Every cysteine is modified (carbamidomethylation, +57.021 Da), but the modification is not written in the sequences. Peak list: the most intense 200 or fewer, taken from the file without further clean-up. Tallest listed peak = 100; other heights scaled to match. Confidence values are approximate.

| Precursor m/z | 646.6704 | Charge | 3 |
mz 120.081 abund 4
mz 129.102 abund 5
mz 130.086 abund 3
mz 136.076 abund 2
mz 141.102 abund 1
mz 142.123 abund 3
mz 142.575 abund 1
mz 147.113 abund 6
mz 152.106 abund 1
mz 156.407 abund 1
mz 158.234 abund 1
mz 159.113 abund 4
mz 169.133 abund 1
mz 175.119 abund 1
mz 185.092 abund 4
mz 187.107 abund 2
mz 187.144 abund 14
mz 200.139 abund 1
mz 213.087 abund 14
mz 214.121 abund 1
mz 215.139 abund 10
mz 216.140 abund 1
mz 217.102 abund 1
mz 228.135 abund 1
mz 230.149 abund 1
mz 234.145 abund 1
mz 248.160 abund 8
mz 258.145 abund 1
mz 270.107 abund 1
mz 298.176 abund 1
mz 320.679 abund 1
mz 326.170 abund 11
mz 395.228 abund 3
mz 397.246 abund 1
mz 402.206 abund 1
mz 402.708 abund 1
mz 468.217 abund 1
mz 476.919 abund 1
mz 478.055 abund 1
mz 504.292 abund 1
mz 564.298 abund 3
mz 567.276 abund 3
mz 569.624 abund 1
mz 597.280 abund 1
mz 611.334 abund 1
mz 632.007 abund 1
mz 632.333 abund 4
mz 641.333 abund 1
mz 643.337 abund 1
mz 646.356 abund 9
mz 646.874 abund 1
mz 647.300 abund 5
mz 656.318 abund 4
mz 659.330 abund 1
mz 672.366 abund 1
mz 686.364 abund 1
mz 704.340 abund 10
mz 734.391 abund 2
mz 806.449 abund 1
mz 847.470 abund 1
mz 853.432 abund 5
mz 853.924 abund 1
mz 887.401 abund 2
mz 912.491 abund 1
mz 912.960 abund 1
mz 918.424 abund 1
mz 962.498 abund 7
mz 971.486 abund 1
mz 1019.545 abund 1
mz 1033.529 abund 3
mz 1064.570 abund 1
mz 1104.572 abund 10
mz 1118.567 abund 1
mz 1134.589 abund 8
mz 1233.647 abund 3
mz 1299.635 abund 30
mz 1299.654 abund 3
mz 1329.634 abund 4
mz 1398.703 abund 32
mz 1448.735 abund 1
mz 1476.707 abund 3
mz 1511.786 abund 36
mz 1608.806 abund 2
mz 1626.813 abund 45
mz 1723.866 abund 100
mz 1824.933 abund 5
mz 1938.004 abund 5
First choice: ITPDLVGDRPNTYTFTK
Confidence: confident
Modified residues: none; Formula: C87H136N22O28; Explained intensity: 72%; Bonds covered: 12 of 16; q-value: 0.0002; Neutral mass: 1936.989 Da
Explained peaks:
  120.081 F immonium
  129.102 y1-H2O
  130.086 y1-NH3
  136.076 Y immonium
  147.113 y1
  185.092 int(PD-CO)
  187.144 a2
  213.087 int(PD)
  215.139 b2
  216.140 b2 iso1
  230.149 y2-H2O
  248.160 y2
  326.170 int(PDL)
  395.228 y3
  564.298 y9++
  641.333 y5-H2O
  853.432 y15-H2O++
  853.924 y15-NH3++
  912.960 y16++
  971.486 y8
  1064.570 b10
  1299.635 y11
  1398.703 y12
  1511.786 y13
  1608.806 y14-H2O
  1626.813 y14
  1723.866 y15
  1938.004 precursor

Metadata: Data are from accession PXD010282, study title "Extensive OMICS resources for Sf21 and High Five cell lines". The study covers Spodoptera frugiperda and Trichoplusia ni. Sample details: strain: High Five; material: cells; extract: tryptic peptides, high pH reversed-phase prefractionated; method: MaxQuant Andromeda peak list, HCD FTMS. The proteins had been digested by trypsin. Charge deconvolution was applied to those fragments whose charge was readable.